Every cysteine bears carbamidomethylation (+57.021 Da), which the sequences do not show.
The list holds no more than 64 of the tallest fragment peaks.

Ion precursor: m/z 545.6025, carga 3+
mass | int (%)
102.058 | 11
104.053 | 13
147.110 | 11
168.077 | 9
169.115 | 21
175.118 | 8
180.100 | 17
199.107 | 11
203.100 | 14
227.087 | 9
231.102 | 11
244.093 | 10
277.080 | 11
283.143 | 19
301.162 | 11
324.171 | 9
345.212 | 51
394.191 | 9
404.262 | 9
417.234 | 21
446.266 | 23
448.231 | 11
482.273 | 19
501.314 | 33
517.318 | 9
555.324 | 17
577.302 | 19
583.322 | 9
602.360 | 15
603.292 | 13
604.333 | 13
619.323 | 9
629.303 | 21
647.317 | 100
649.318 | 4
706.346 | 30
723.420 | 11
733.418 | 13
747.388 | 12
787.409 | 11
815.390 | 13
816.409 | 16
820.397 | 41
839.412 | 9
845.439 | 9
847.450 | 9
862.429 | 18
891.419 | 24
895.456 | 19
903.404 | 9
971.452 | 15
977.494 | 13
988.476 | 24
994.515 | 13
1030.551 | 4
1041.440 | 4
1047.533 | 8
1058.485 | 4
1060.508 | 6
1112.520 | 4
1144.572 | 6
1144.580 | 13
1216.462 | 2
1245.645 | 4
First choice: RLM[Oxidation]ETPANEMTPTK [99%]
Modifications: oxidation on M3
Formula: C67H115N19O24S2
Intensity explained: 46%
Bond coverage: 8 of 13
Protein: Cytosol aminopeptidase (LAP3, P00727)
Residues: 201-214
Organism: Bos taurus
Residues the ladder does not order: R1-M3, E4-T5, P12-K14
Assigned peaks: y3 +PTK 345.212; y4 +T 446.266; y5 +M 577.302; y6 +E 706.346; y7 +N 820.397; y8 +A 891.419; y9 +P 988.476; b3 +RLM[Oxidation] 417.234; b5 +ET 647.317; b9 1058.485; y9-NH3 971.452; b4-CH4SO 482.273; b5-CH4SO 583.322; b5-H2O 629.303; a5 619.323; internal-TP 199.107; internal-NE 244.093; imm. M 104.053

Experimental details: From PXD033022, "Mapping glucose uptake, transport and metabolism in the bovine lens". Species: Bos taurus. Proteins were subjected to digestion with trypsin. The instrument used was TripleTOF 5600.